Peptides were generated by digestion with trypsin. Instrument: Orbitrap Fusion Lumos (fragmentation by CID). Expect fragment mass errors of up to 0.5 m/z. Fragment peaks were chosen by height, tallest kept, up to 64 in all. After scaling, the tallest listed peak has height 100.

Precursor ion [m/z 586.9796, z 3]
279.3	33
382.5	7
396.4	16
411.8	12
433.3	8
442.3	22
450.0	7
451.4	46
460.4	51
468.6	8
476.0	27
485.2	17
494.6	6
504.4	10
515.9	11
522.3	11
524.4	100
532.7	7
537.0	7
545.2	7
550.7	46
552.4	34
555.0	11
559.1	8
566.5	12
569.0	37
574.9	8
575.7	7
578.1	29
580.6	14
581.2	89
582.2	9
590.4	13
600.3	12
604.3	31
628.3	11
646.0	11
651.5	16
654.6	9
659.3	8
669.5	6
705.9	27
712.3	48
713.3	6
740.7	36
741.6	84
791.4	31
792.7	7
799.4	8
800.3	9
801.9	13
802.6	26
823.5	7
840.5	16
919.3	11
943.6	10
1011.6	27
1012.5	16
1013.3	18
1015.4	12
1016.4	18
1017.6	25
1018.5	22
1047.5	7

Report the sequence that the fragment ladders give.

The precursor has m/z 586.9796 and charge 3+, which gives a neutral mass of 1757.917 Da.

Stepping through the y ions from the C-terminus, beginning from water plus a proton (19.018):
y1 451.4: +432.4 = K(+304.21)
y2 552.4: +101.0 = T
y3 712.3: +159.9 = C(+57.02)
y4 840.5: +128.2 = Q
Remainder from the last y ion to MH+: 918.4 = a gap, not read here

Stepping through the b ions from the N-terminus, beginning from a proton (1.007):
b1 442.3: +441.3 = H with the terminal +304.21
b2 628.3: +186.0 = W
b3 791.4: +163.1 = Y
b5 1047.5: +256.1 = tentatively Q + Q
From the last b ion to the whole peptide (MH+, less water): 693.4 = a gap, not read here

The complement of y 840.5 lies 128.0 from b 791.4: Q

The match is [TMTpro]-HWYQQC[Carbamidomethyl]TK[TMTpro] (calculated mass 1757.917 Da).

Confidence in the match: almost certain, 99%
Fragment matches:
b3^2: 396.4
y1-18: 433.3
b1: 442.3
y1: 451.4
b4^2: 460.4
y5-18^2: 476.0
b5^2: 524.4
y2: 552.4
y6^2: 566.5
parent-18^3: 581.2
b6^2: 604.3
b2: 628.3
b7-18^2: 646.0
y7^2: 659.3
y3: 712.3
y3 isotope: 713.3
b3: 791.4
y4-17: 823.5
y4: 840.5
b5: 1047.5